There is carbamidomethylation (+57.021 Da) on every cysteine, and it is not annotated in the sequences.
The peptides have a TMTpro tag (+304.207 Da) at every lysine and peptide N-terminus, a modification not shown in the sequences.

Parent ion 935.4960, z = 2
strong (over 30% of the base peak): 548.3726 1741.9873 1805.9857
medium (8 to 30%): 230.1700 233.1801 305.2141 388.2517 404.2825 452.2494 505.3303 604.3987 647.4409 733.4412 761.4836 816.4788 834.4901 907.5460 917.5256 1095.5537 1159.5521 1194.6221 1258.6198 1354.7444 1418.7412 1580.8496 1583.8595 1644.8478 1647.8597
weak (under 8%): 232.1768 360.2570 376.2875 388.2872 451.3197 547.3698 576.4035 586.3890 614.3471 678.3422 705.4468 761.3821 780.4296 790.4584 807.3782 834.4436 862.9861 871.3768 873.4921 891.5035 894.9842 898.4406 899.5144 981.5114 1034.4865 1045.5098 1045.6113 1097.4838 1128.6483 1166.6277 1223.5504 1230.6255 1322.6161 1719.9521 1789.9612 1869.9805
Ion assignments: cleaved tag at 305.21, y1 at 451.32, b1 at 452.25, y2 at 548.37, b3-CH4SO at 614.35, y3 at 647.44, b3 at 678.34, b4-CH4SO at 761.38, y4 at 761.48, b5-CH4SO at 898.44, b6-CH4SO at 1045.51, y6 at 1045.61, y7-CH4SO at 1128.65, b7-CH4SO at 1159.55, b7 at 1223.55, b8-CH4SO at 1258.62, b8 at 1322.62, y9-CH4SO at 1354.74, y9 at 1418.74, prec at 1869.98
Best hit: M[+15.9949]PEM[+15.9949]HFNVPK - confident, 99%
Modified residues: oxidation on M1 and oxidation on M4
Calculated monoisotopic mass: 1868.9774 Da
Intensity explained: 33%
Cleavages seen: 7 of 9
Measured neutral mass: 1868.977 Da
Order taken from the database: P2-E3, H5-F6

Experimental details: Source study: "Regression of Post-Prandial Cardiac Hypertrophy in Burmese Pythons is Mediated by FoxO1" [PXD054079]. Taxon: Python bivittatus. Sample details: material: heart ventricle tissue; mixed: pooled feeding timepoints (TMT multiplex). The protein sample was treated with trypsin for digestion. Data were collected on Q Exactive HF-X. Charge deconvolution was applied to those fragments whose charge was readable.